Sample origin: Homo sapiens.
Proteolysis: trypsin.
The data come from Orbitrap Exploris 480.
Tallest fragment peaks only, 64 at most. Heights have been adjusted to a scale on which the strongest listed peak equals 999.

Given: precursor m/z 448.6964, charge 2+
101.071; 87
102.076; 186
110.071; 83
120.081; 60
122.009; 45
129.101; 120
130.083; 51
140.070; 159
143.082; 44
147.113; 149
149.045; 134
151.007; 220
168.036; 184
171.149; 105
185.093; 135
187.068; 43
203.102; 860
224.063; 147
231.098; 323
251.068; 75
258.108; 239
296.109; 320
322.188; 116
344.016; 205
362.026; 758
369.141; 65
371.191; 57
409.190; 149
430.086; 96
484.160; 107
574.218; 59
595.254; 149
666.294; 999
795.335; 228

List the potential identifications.
#1 TEAADLC[Methylthio]K (99%)

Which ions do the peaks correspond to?
* 666.294 = y6
* 203.102 = a2
* 231.098 = b2
* 296.109 = y2
* 258.108 = int(AAD)
* 795.335 = y7
* 147.113 = y1
* 595.254 = y5
* 409.190 = y3
* 129.101 = y1-H2O
* 371.191 = int(AADL)
* 143.082 = int(AA)